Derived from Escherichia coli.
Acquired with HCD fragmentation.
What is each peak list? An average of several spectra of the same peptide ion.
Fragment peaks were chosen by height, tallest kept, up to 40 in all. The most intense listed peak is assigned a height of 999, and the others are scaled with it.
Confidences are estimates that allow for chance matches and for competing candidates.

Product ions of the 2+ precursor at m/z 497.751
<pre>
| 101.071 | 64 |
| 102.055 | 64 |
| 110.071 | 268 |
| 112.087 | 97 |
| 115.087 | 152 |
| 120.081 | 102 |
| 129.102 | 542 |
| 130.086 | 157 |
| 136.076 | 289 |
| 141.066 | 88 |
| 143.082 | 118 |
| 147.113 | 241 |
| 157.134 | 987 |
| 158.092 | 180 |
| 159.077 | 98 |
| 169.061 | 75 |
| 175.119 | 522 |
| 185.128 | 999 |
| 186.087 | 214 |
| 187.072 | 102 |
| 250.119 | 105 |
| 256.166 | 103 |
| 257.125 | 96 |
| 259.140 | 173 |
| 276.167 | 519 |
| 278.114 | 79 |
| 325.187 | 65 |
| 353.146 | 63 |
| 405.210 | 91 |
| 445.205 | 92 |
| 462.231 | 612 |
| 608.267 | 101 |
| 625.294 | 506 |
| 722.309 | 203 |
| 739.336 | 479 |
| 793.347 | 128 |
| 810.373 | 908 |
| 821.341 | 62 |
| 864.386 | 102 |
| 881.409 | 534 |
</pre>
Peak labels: 175.119 (y1); 276.167 (y2); 405.210 (y3); 462.231 (y4); 625.294 (y5); 739.336 (y6); 810.373 (y7); 881.409 (y8); 185.128 (b2); 256.166 (b3); 158.092 (y1-17); 259.140 (y2-17); 445.205 (y4-17); 608.267 (y5-17); 722.309 (y6-17); 793.347 (y7-17); 864.386 (y8-17); 157.134 (a2); 115.087 (int(AA-28)); 143.082 (int(AA)); 159.077 (int(GE-28)); 169.061 (int(GE-18)); 186.087 (int(AN)); 187.072 (int(GE)); 250.119 (int(NY-28)); 257.125 (int(AAN)); 278.114 (int(NY)); 102.055 (E immonium); 112.087 (R-17 immonium); 136.076 (Y immonium)
Assignment: LAANYGETR - 0.99
Modified residues: none; Theoretical neutral mass: 993.4880 Da; Cleavages seen: 8 of 8